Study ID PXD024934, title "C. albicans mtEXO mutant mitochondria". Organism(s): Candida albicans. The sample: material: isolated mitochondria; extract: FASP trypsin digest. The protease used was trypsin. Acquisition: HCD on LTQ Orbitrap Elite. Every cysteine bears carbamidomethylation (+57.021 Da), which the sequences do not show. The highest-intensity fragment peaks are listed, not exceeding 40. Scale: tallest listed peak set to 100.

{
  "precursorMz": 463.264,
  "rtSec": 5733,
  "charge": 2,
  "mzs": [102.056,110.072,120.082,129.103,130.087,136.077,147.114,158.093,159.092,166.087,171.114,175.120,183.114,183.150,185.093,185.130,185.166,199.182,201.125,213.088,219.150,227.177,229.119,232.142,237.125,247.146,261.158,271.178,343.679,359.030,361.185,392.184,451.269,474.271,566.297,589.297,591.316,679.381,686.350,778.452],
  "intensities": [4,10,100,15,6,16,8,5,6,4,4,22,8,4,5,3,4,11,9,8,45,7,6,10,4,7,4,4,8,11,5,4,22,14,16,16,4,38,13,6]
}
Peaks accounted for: y1+ +R at 175.120, y3+ +YL at 451.269, y4+ +D at 566.297, y5+ +I at 679.381, y6+ +V at 778.452, b2+ +FV at 247.146, y1-NH3+ at 158.093, y2-NH3+ at 271.178, a2+ at 219.150, internal-ID-CO at 201.125, internal-ID at 229.119, internal-IDY at 392.184, F immonium at 120.082, Y immonium at 136.077
Top hit: FVIDYLR
ID confidence: 0.99
Elemental formula: C45H68N10O11; Taxon: Candida albicans; Observed mass: 924.513 Da